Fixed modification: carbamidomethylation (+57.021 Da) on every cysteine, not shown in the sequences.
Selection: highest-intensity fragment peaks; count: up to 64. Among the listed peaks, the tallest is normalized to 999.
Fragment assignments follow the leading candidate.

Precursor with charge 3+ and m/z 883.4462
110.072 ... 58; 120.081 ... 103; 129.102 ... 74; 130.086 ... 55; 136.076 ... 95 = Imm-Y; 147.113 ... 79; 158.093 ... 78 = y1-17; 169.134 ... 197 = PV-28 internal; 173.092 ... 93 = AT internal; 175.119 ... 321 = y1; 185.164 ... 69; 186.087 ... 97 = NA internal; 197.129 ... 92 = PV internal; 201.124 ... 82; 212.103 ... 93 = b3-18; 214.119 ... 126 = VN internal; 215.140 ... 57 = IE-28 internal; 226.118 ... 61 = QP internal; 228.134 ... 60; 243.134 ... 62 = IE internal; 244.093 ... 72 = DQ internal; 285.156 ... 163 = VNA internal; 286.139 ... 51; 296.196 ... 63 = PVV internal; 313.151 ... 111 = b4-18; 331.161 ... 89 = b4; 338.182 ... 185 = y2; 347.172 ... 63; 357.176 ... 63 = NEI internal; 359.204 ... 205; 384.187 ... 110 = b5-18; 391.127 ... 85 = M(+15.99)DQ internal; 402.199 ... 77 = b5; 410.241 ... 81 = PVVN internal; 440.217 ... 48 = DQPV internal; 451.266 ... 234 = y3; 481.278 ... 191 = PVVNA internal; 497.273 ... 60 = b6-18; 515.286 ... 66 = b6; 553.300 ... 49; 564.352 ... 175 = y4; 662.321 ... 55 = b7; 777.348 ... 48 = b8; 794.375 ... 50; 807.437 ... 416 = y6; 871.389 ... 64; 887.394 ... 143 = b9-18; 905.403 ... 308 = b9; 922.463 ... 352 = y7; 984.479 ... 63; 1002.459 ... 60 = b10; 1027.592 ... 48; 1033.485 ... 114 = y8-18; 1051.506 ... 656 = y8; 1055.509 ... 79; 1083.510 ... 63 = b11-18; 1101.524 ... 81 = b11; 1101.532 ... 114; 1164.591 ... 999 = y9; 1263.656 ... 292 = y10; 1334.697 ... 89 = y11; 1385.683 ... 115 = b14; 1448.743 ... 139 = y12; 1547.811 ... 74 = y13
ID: ASATALM(+15.99)DQPVVNAVIEDNEIIYR
Certainty: 99%
Also possible: nothing close
Modified residues: oxidation on M7
Calculated monoisotopic mass: 2647.3163 Da
Mass error: +0.2 ppm
Order not shown by the fragments: A1-T4, N19-E20

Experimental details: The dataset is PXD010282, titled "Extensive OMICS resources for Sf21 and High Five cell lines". The study covers Spodoptera frugiperda and Trichoplusia ni. Peptides were produced with trypsin as the protease. The software merged each recognised isotope cluster into one peak at charge 1.